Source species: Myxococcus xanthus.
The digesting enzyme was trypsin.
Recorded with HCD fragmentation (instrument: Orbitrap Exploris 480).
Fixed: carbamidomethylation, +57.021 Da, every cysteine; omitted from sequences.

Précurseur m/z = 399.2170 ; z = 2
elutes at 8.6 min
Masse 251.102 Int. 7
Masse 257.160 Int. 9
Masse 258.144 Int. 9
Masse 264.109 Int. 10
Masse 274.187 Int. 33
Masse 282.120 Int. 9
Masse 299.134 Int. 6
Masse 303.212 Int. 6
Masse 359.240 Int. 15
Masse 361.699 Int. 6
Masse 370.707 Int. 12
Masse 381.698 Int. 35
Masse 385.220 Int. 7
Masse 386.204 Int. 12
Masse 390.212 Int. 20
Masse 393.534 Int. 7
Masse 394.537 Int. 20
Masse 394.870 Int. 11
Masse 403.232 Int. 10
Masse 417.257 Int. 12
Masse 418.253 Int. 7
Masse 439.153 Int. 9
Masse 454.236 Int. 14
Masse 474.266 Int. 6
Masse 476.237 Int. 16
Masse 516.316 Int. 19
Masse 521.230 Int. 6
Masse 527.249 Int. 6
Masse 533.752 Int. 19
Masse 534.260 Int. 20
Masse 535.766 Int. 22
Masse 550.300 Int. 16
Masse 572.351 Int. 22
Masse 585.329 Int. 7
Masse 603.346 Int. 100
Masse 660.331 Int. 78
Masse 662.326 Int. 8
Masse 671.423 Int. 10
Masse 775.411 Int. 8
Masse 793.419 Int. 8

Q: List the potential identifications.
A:
1. GHSIEVR (0.99)

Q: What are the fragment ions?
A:
y2-NH3: 257.160
b3-H2O: 264.109
y2: 274.187
b3: 282.120
y6-H2O 2+: 361.699
y6 2+: 370.707
y3-H2O: 385.220
y3-NH3: 386.204
p-H2O 2+: 390.212
y3: 403.232
y4: 516.316
y5: 603.346

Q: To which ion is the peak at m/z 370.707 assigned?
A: m/z 370.707 is due to y6 2+, that is, the last 6 residues (HSIEVR), charge 2+.

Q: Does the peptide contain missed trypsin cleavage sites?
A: Missed sites: 0.

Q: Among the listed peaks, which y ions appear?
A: y2, y3, y4, y5 and y6.

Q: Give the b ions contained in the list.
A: b3.